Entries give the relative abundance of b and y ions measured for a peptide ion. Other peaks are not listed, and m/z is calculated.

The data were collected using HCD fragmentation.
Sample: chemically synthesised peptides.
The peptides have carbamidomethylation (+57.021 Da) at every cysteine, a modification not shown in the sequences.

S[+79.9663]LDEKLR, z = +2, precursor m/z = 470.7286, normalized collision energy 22
175.119	28	y1
273.174	12	y4^2
281.090	12	b2
288.203	28	y2
330.687	44	y5^2
387.229	87	y6^2
396.117	16	b3
416.298	45	y3
545.341	100	y4
660.367	83	y5

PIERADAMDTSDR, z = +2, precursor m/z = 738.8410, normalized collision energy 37
175.119	87	y1
211.144	19	b2
340.187	4	b3
478.226	100	y4
496.288	12	b4
500.232	10	b9^2
569.251	23	y10^2
593.253	5	y5
633.773	5	y11^2
682.352	46	b6
724.293	4	y6
753.389	12	b7
795.330	51	y7
884.429	13	b8
910.357	16	y8
981.394	26	y9
999.456	92	b9
1302.563	25	b12

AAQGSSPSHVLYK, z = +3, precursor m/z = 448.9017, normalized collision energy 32
136.074	16	imm(Y)
143.081	42	b2
147.113	39	y1
271.140	5	b3
310.176	42	y2
328.162	1	b4
330.197	11	y5^2
373.713	9	y6^2
422.240	100	y7^2
423.260	24	y3
465.756	33	y8^2
509.272	7	y9^2
522.329	17	y4
537.783	29	y10^2
659.388	17	y5
746.420	19	y6
843.472	49	y7
930.504	9	y8
1017.536	4	y9
1074.558	6	y10

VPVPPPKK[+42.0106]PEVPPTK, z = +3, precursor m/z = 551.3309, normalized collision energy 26
147.113	2	y1
197.128	17	b2
296.197	8	b3
384.219	1	y7^2
442.266	3	y4
541.334	1	y5
581.845	4	y10^2
630.372	20	y11^2
678.898	100	y12^2
728.432	13	y13^2
767.430	5	y7
776.958	3	y14^2
1162.683	1	y10
1259.736	1	y11

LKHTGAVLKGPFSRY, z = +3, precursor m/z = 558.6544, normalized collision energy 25
182.081	5	y1
242.186	30	b2
335.171	5	y5^2
354.214	1	b7^2
363.682	7	y6^2
379.245	4	b3
410.756	3	b8^2
425.214	2	y3
427.730	9	y7^2
474.803	16	b9^2
480.293	3	b4
484.272	3	y8^2
503.314	9	b10^2
572.283	3	y4
597.835	10	y11^2
608.352	1	b6
648.359	28	y12^2
669.336	10	y5
707.420	7	b7
716.888	100	y13^2
726.357	32	y6
780.936	2	y14^2
820.504	9	b8
854.452	4	y7
948.599	2	b9
967.536	1	y8

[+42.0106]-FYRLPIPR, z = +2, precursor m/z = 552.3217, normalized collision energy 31
175.119	44	y1
241.658	2	y4^2
272.172	38	y2
311.671	1	b4^2
353.150	9	b2
360.197	4	b5^2
376.250	6	y6^2
385.256	5	y3
457.782	12	y7^2
465.266	2	b7^2
482.309	100	y4
509.251	40	b3
595.393	63	y5
622.335	29	b4
719.388	5	b5
832.472	86	b6
929.524	14	b7

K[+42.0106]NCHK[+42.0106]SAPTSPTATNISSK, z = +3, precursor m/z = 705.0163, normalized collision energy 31
147.113	3	y1
234.145	3	y2
321.177	6	y3
376.679	10	b5^2
420.195	17	b6^2
434.261	3	y4
455.714	24	b7^2
459.748	54	y9^2
503.264	6	y10^2
504.240	5	b8^2
548.304	4	y5
582.245	12	b4
602.314	24	y12^2
649.352	17	y6
720.389	26	y7
752.351	15	b5
821.436	31	y8
839.383	22	b6
840.394	5	b15^2
910.420	100	b7
918.489	98	y9
1005.521	39	y10
1106.569	17	y11
1108.520	12	b9
1195.552	5	b10
1203.622	16	y12

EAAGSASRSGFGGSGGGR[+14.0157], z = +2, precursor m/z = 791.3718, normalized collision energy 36
189.135	29	y1
201.087	36	b2
272.124	7	b3
303.178	4	y3
329.146	4	b4
360.199	4	y4
447.231	5	y5
487.215	6	b6
504.252	5	y6
504.752	4	y11^2
548.268	6	y12^2
561.274	25	y7
655.813	6	y15^2
691.332	18	y16^2
708.342	16	y8
726.851	100	y17^2
730.348	18	b8
765.364	48	y9
852.396	79	y10
1021.470	12	b11
1078.491	51	b12
1135.513	14	b13
1279.566	16	b15
1393.609	23	b17

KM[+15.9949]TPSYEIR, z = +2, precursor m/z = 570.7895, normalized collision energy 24
175.119	11	y1
276.138	33	b2
288.203	68	y2
377.185	25	b3
382.701	2	y6^2
433.224	1	y7^2
506.742	12	y8^2
561.270	1	b5
580.309	1	y4
667.341	3	y5
764.394	100	y6
853.376	36	b7
865.441	87	y7
966.460	6	b8
1012.477	88	y8

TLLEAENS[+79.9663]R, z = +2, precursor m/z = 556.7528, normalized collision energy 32
175.119	65	y1
215.139	100	b2
328.223	12	b3
449.687	3	y7^2
456.160	4	y3
457.266	3	b4
585.203	5	y4
656.240	37	y5
785.283	27	y6
898.367	51	y7

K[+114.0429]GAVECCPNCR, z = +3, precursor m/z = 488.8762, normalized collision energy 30
175.119	3	y1
273.626	17	y4^2
300.167	5	b2
335.150	2	y2
353.642	3	y5^2
371.204	9	b3
380.176	4	b6^2
433.657	2	y6^2
449.193	8	y3
470.272	16	b4
546.245	100	y4
599.315	24	b5
706.276	15	y5
759.345	13	b6
866.307	5	y6
919.376	4	b7

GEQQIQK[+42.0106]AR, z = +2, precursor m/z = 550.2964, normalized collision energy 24
175.119	13	y1
187.071	20	b2
246.156	22	y2
315.130	23	b3
329.206	3	y5^2
393.235	2	y6^2
416.262	33	y3
443.188	22	b4
457.264	38	y7^2
521.786	2	y8^2
544.320	100	y4
556.273	23	b5
657.404	56	y5
684.331	5	b6
785.463	49	y6
854.437	6	b7
913.521	12	y7
925.474	3	b8